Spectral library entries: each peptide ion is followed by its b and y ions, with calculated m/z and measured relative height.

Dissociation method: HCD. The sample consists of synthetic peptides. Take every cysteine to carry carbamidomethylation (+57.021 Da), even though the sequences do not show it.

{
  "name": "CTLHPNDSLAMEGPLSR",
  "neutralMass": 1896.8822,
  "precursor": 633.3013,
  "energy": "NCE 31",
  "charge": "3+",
  "mz_values": [175.119, 236.648, 262.151, 362.166, 375.170, 375.235, 419.679, 463.195, 472.288, 512.229, 519.737, 529.309, 555.256, 609.281, 658.352, 685.297, 713.808, 723.324, 762.367, 789.392, 860.429, 869.433, 925.383, 1038.467, 1109.504, 1240.545, 1289.615, 1369.588],
  "intensity_values": [65.7, 12.6, 51.3, 3.9, 10.4, 7.9, 9.9, 29.4, 31.1, 41.2, 12.2, 100.0, 14.1, 4.1, 78.1, 2.7, 2.3, 2.6, 0.9, 49.4, 42.7, 3.2, 24.5, 20.1, 23.8, 1.1, 0.4, 0.8],
  "ion": ["y1", "y4²⁺", "y2", "b6²⁺", "b3", "y3", "b7²⁺", "b8²⁺", "y4", "b4", "b9²⁺", "y5", "b10²⁺", "b5", "y6", "b12²⁺", "b13²⁺", "b6", "y14²⁺", "y7", "y8", "y16²⁺", "b8", "b9", "b10", "b11", "y12", "b12"]
}

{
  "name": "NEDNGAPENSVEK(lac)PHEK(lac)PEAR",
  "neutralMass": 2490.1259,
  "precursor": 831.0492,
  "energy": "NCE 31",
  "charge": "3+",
  "mz_values": [175.119, 188.103, 244.093, 246.156, 359.120, 472.251, 473.163, 518.265, 530.184, 601.221, 618.323, 672.367, 775.894, 801.410, 827.317, 832.916, 938.469, 945.963, 981.482, 1009.993, 1035.522, 1067.014, 1235.638, 1364.680, 1463.749, 1550.781],
  "intensity_values": [41.7, 1.3, 49.7, 18.3, 11.2, 29.8, 0.8, 9.6, 9.5, 4.1, 2.0, 8.2, 14.1, 16.1, 2.0, 17.1, 18.7, 100.0, 2.1, 4.6, 73.4, 6.9, 13.3, 12.1, 3.3, 1.2],
  "ion": ["y1", "y3²⁺", "b2", "y2", "b3", "y4", "b4", "y8²⁺", "b5", "b6", "y9²⁺", "y5", "y12²⁺", "y6", "b8", "y13²⁺", "y7", "y15²⁺", "y16²⁺", "y17²⁺", "y8", "y18²⁺", "y9", "y10", "y11", "y12"]
}

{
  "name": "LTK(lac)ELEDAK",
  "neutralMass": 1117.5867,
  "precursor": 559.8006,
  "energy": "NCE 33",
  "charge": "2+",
  "mz_values": [147.113, 215.139, 218.150, 288.155, 333.177, 415.255, 452.735, 462.219, 503.259, 544.298, 575.304, 704.346, 904.462, 1005.510],
  "intensity_values": [32.1, 32.7, 63.3, 0.9, 24.8, 5.4, 27.5, 22.9, 28.0, 13.5, 51.6, 82.1, 100.0, 58.3],
  "ion": ["y1", "b2", "y2", "y5²⁺", "y3", "b3", "y7²⁺", "y4", "y8²⁺", "b4", "y5", "y6", "y7", "y8"]
}

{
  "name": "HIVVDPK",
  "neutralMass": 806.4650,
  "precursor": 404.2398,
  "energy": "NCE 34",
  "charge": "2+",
  "mz_values": [147.113, 244.166, 251.150, 350.219, 458.261, 557.329, 564.314],
  "intensity_values": [30.5, 100.0, 65.3, 11.2, 7.1, 15.8, 12.0],
  "ion": ["y1", "y2", "b2", "b3", "y4", "y5", "b5"]
}

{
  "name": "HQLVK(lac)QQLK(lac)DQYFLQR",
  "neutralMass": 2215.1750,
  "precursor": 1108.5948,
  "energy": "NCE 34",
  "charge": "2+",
  "mz_values": [175.119, 266.125, 303.178, 379.209, 416.262, 478.277, 563.330, 678.393, 726.393, 806.452, 854.452, 934.510, 969.479, 1047.595, 1169.595, 1247.711, 1282.679, 1362.738, 1410.738, 1538.796, 1653.859, 1738.912, 1837.981, 1951.065],
  "intensity_values": [32.1, 100.0, 9.7, 52.5, 13.8, 47.7, 12.4, 23.4, 11.4, 13.3, 61.1, 15.9, 31.4, 9.5, 33.4, 3.8, 38.7, 10.0, 30.7, 48.5, 4.0, 39.2, 22.8, 29.4],
  "ion": ["y1", "b2", "y2", "b3", "y3", "b4", "y4", "b5", "y5", "b6", "y6", "b7", "y7", "b8", "y8", "b9", "y9", "b10", "y10", "y11", "b12", "y12", "y13", "y14"]
}

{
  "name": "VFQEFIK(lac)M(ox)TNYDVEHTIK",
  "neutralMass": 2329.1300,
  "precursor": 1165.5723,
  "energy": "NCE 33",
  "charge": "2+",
  "mz_values": [147.113, 247.144, 260.197, 361.245, 375.203, 498.303, 504.245, 627.346, 651.314, 726.414, 764.398, 841.441, 1004.505, 1118.548, 1219.595, 1366.631, 1566.747, 1679.831, 1826.899],
  "intensity_values": [41.2, 49.7, 12.5, 49.7, 74.6, 100.0, 100.0, 60.4, 46.7, 57.3, 26.0, 28.2, 27.2, 49.5, 90.4, 55.4, 47.8, 13.7, 13.9],
  "ion": ["y1", "b2", "y2", "y3", "b3", "y4", "b4", "y5", "b5", "y6", "b6", "y7", "y8", "y9", "y10", "y11", "y12", "y13", "y14"]
}

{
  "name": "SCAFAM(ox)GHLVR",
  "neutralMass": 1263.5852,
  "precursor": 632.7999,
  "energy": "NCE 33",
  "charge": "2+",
  "mz_values": [175.119, 274.187, 364.697, 387.271, 400.216, 473.750, 509.269, 524.330, 581.352, 728.387, 799.424, 946.493, 1017.530],
  "intensity_values": [46.8, 19.7, 9.8, 30.0, 19.5, 24.9, 19.3, 21.9, 82.7, 54.5, 100.0, 70.8, 93.9],
  "ion": ["y1", "y2", "y6²⁺", "y3", "y7²⁺", "y8²⁺", "y9²⁺", "y4", "y5", "y6", "y7", "y8", "y9"]
}

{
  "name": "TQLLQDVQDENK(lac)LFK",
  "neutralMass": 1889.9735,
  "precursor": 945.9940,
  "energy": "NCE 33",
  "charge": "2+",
  "mz_values": [147.113, 230.114, 294.181, 343.198, 407.265, 456.282, 607.381, 699.367, 721.424, 850.467, 965.494, 1093.552, 1192.621, 1307.648, 1435.706, 1548.790, 1661.875],
  "intensity_values": [8.5, 100.0, 11.6, 50.1, 4.8, 5.6, 7.9, 1.4, 8.5, 12.3, 11.6, 15.1, 11.9, 22.2, 14.8, 11.0, 5.8],
  "ion": ["y1", "b2", "y2", "b3", "y3", "b4", "y4", "b6", "y5", "y6", "y7", "y8", "y9", "y10", "y11", "y12", "y13"]
}